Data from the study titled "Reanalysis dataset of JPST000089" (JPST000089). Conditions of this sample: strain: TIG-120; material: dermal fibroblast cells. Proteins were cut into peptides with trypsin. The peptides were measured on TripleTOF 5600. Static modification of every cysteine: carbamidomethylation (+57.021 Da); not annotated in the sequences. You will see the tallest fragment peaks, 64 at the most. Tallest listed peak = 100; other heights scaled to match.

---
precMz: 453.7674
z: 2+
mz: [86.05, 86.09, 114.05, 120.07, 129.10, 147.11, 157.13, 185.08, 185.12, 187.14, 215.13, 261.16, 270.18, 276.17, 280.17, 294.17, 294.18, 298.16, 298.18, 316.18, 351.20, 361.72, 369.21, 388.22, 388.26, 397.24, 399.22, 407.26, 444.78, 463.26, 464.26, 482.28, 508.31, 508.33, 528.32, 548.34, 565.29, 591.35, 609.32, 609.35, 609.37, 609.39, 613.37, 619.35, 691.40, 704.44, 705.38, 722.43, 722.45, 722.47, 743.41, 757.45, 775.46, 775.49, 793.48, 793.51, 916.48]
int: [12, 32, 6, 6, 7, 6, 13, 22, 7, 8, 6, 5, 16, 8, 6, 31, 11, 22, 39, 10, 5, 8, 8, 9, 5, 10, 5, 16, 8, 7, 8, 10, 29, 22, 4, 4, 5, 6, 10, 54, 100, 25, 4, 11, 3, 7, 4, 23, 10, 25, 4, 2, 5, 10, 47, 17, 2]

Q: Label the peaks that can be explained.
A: 294.18 y2; 407.26 y3; 508.31 y4; 609.37 y5; 722.45 y6; 361.72 y6²⁺; 793.48 y7; 397.24 y7²⁺; 298.18 b3; 399.22 b4; 276.17 y2-H2O; 591.35 y5-H2O; 704.44 y6-H2O; 280.17 b3-H2O; 270.18 a3; 463.26 int TTLF

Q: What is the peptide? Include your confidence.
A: [Acetyl]-AALTTLFK (prob. 0.99)

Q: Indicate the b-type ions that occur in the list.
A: b3 and b4.

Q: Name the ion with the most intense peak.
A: The ion y5 accounts for m/z 609.37: the last 5 residues (TTLFK), charge 1+.